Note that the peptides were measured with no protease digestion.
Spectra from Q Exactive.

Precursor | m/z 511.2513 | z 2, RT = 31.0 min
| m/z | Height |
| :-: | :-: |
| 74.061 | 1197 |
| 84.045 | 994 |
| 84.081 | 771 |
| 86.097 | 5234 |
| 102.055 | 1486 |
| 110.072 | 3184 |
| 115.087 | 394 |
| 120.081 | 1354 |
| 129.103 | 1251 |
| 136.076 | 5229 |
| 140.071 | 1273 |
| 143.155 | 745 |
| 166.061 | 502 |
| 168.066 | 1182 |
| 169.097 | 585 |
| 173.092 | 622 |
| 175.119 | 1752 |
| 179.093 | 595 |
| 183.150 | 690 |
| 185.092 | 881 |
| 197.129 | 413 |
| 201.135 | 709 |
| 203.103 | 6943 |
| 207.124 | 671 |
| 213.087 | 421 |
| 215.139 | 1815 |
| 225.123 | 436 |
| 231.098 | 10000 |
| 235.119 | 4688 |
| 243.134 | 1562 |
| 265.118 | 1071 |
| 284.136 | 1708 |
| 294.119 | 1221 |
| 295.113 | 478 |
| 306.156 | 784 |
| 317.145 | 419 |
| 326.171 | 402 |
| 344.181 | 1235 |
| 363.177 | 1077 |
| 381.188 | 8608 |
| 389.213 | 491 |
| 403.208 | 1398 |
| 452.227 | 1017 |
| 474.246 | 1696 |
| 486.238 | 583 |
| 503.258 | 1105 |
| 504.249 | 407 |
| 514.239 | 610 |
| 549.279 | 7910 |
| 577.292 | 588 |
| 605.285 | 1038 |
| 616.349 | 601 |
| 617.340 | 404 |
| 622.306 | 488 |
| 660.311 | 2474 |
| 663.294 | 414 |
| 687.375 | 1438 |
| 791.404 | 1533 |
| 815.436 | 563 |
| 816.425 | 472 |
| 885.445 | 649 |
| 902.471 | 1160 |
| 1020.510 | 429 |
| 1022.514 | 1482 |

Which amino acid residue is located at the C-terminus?
Glycine [G].

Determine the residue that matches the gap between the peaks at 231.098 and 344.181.
The interval measures 113.083 and matches leucine or isoleucine (L/I), residue mass 113.084.

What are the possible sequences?
TELEPAPHAG [very high]

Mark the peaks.
231.098 = b2; 381.188 = y4; 549.279 = y6; 203.103 = a2; 86.097 = imm L/I; 235.119 = int PH; 110.072 = imm H; 660.311 = y7-H2O; 215.139 = int EL-CO; 284.136 = y3; 474.246 = int PAPHA; 243.134 = int EL; 791.404 = y8; 102.055 = imm E; 403.208 = int PAPH; 344.181 = b3; 74.061 = a1; 363.177 = y4-H2O; 452.227 = y5; 84.045 = imm E-H2O; 306.156 = int APH; 207.124 = int PH-CO; 169.097 = int PA; 225.123 = int EL-H2O; 213.087 = b2-H2O; 326.171 = b3-H2O

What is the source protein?
Ameloblastin (AMBN, Q9NP70), residues 343 to 352.